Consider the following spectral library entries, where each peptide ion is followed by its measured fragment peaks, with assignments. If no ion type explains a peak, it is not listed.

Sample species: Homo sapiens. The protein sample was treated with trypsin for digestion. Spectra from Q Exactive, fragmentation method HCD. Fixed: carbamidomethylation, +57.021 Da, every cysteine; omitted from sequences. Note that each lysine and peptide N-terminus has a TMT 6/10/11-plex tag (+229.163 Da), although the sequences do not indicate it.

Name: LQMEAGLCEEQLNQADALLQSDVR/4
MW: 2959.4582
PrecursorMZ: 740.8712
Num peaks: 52
133.043 125 imm(C(cam))
158.092 46 y1-17
175.119 224 y1
187.071 33 internal-AD
228.134 36 internal-LN
230.170 138 cleaved tag
240.098 71 internal-EQ-18
241.082 84 internal-EE-18
242.150 75 internal-QL
243.109 88 internal-NQ
257.161 62 y2-17
258.108 88 internal-EQ
259.092 36 internal-EE
262.085 65 internal-CE-28
274.187 999 y2
290.080 185 internal-CE
300.155 40 internal-DAL
315.259 58 a1
343.254 173 b1
356.193 44 internal-QLN
369.140 107 internal-EEQ-18
387.151 36 internal-EEQ
389.214 54 y3
419.123 122 internal-CEE
429.173 36 internal-NQAD
443.318 35 a2
471.313 459 b2
476.246 155 y4
547.182 71 internal-CEEQ
574.359 63 a3
586.294 48 y5-18
587.278 72 y5-17
602.354 293 b3
604.305 327 y5
703.402 96 a4
717.389 397 y6
731.396 510 b4
774.438 41 a5
802.434 295 b5
830.474 152 y7
841.443 42 b6-18
859.455 877 b6
901.511 210 y8
944.544 95 a7
972.539 333 b7
1016.538 211 y9
1087.575 157 y10
1132.570 78 b8
1215.633 43 y11
1261.613 51 b9
1329.676 60 y12
1390.655 47 b10
Estimated probability: 0.99

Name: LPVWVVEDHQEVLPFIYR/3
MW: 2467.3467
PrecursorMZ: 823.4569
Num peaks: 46
120.081 81 imm(F)
136.076 107 imm(Y)
159.092 404 imm(W)
169.133 125 internal-PV-28
175.119 371 y1
197.129 161 internal-PV
217.134 106 internal-PF-28
225.098 131 internal-DH-28
230.170 999 cleaved tag
245.128 260 internal-PF
253.093 167 internal-DH
258.160 77 internal-VW-28
266.125 94 internal-HQ
286.155 102 internal-VW
315.259 446 a1
321.156 108 y2-17
338.183 101 y2
343.254 795 b1
358.212 173 internal-LPF
381.151 83 internal-DHQ
383.208 250 internal-PVW
440.307 93 b2
482.276 153 internal-PVWV
510.194 101 internal-EDHQ
511.381 94 a3
539.376 537 b3
652.865 115 b9(2+)
678.360 110 y5-17
695.388 618 y5
697.459 154 a4
716.892 109 b10(2+)
725.455 675 b4
781.414 219 b11(2+)
808.475 277 y6
830.949 101 b12(2+)
907.541 394 y7
923.601 142 b6
1018.574 82 y8-18
1036.583 529 y8
1052.638 110 b7
1147.619 177 b17(2+)
1164.641 449 y9
1167.662 433 b8
1301.701 219 y10
1416.723 101 y11
1644.829 89 y13
Estimated probability: 0.99

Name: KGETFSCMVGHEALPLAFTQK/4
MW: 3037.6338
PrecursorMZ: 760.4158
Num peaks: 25
120.081 140 imm(F)
183.149 75 internal-LP-28
211.144 138 internal-LP
230.170 480 cleaved tag
282.181 133 internal-ALP
324.130 61 internal-GHE
376.276 518 y1
487.307 72 y2-17
504.335 291 y2
564.958 281 b11(3+)
605.381 322 y3
607.972 625 b12(3+)
631.650 722 b13(3+)
634.839 646 b7(2+)
700.360 551 b8(2+)
749.891 519 b9(2+)
752.451 389 y4
778.404 999 b10(2+)
823.485 301 y5
846.932 63 b11(2+)
911.455 146 b12(2+)
936.571 66 y6
946.974 136 b13(2+)
1033.622 636 y7
1399.703 60 b8
Estimated probability: 0.99

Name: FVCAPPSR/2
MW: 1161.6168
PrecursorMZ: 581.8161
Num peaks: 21
133.043 37 imm(C(cam))
158.092 36 y1-17
175.119 380 y1
230.170 999 cleaved tag
282.143 43 internal-PPS
342.176 89 y3-17
349.243 98 a1
377.238 230 b1
439.230 349 y4-17
448.312 85 a2
456.257 137 y4
476.307 170 b2
510.267 31 y5-17
527.293 87 y5
572.810 39 p-18(2+)
608.340 35 a3
636.337 296 b3
679.379 120 a4
687.325 95 y6
707.374 436 b4
786.393 90 y7
Estimated probability: 0.99